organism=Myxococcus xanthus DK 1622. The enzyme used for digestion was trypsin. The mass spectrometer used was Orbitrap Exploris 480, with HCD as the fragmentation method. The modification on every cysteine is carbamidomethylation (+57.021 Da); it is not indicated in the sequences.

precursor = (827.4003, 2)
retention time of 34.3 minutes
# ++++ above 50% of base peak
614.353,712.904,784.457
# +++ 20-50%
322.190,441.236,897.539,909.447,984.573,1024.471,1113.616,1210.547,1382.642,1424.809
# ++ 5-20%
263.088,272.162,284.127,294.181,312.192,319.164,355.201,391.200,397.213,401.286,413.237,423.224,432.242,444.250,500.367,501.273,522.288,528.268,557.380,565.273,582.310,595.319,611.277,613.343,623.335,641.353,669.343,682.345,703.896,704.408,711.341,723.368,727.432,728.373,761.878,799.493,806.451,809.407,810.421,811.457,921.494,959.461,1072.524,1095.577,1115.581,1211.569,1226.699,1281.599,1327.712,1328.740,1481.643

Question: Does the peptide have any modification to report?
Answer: No, there is none to report.

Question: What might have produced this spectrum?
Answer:
1) TAVTAWDWGAYLGDK | 99%

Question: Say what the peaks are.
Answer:
  1210.547 y10
  1024.471 y9
  1382.642 y12
  909.447 y8
  1281.599 y11
  723.368 y7
  595.319 y5
  272.162 b3
  432.242 y4
  319.164 y3
  355.201 b4-18
  444.250 b5
Likely interfering peptide: EVPTLESLGLPADIAK/2 at m/z 826.96, with y6 614.353, b6 669.343, y7 727.432, y8 784.457, y9 897.539, y10 984.573, y11 1113.616, y12 1226.699, y14 1424.809